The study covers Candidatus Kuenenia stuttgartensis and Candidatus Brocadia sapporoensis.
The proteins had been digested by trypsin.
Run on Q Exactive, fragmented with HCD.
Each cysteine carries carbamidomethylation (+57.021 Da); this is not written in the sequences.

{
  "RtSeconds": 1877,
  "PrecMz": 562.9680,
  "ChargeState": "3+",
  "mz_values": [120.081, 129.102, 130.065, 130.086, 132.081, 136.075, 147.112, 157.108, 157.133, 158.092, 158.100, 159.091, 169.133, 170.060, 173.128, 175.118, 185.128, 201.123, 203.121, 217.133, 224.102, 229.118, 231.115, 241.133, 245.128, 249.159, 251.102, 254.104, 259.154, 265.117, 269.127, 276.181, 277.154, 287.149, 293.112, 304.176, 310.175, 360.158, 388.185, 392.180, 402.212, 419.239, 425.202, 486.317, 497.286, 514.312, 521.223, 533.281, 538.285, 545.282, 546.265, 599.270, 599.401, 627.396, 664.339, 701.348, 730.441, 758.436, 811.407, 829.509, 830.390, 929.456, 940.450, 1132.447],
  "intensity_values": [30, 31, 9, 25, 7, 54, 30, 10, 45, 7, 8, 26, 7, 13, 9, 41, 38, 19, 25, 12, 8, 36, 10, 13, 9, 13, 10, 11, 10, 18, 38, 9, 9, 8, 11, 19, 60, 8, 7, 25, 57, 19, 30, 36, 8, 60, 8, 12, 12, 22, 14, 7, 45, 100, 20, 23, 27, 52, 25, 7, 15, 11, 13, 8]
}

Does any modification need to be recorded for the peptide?
No modifications to list.

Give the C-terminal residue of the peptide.
The residue is lysine (K).

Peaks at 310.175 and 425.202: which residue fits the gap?
Spacing 115.027 -> aspartate (D), residue mass 115.027.

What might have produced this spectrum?
* RFPLLMVEYIDYK (prob. 99%)

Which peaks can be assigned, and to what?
{"147.112": "y1", "310.175": "y2", "425.202": "y3", "538.285": "y4", "701.348": "y5", "830.390": "y6", "929.456": "y7", "304.176": "b2", "514.312": "b4", "627.396": "b5", "758.436": "b6", "129.102": "y1-H2O", "130.086": "y1-NH3", "287.149": "b2-NH3", "497.286": "b4-NH3", "276.181": "a2", "486.317": "a4", "599.401": "a5", "730.441": "a6", "360.158": "internal-MVE", "392.180": "internal-VEY", "521.223": "internal-EYID", "120.081": "imm. F", "136.075": "imm. Y"}

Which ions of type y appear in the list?
y1, y2, y3, y4, y5, y6 and y7.

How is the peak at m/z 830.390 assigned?
The ion y6 gives the peak at m/z 830.390; it corresponds to the last 6 residues (EYIDYK), charge 1+.